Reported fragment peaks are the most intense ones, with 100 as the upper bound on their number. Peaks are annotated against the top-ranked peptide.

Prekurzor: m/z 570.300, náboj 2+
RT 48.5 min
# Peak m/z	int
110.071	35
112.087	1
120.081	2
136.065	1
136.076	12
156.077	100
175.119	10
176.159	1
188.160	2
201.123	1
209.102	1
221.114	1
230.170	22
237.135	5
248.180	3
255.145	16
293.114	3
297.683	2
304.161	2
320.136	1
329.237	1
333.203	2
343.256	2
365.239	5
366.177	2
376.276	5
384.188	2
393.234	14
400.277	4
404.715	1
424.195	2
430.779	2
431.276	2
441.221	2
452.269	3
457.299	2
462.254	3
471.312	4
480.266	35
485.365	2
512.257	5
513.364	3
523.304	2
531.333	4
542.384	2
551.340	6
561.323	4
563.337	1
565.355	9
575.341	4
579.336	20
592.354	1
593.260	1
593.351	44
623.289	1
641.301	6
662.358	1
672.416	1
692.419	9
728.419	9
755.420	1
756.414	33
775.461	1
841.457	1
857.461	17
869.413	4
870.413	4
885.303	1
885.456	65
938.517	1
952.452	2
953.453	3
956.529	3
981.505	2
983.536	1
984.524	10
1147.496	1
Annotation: y1 +H (156.077) | y2 +V (255.145) | y3 +E (384.188) | b1 +[TMT6plex]-Y (393.234) | b2 +S (480.266) | b3 +L (593.351) | b4 +Y (756.414) | b5 +E (885.456) | b6 +V (984.524) | y2-H2O (237.135) | y3-H2O (366.177) | b2-H2O (462.254) | b3-H2O (575.341) | a1 (365.239) | a2 (452.269) | a3 (565.355) | a4 (728.419) | a5 (857.461) | a6 (956.529) | internal-SL (201.123) | internal-YE (293.114) | imm H (110.071) | imm Y (136.076) | tag ion (230.170)
Assignment: [TMT6plex]-YSLYEVH, probability 98%
Modified residues: a TMT 6/10/11-plex tag on the N-terminus; Theoretical neutral mass: 1138.5862 Da; Explained intensity: 75%; Bonds covered: 6 of 6; Observed mass: 1138.585 Da; Specificity: one end was not made by the enzyme; Residues the ladder does not order: none

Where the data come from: The study covers Homo sapiens and Mus musculus. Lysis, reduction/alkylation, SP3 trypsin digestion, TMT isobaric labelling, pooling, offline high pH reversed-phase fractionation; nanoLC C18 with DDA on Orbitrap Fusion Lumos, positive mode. The sample: method: TMT isobaric labelling, high pH reversed-phase fractionation, nanoLC-MS/MS DDA; fraction: fraction 10. The digestion used trypsin. Fragment ions were generated by HCD.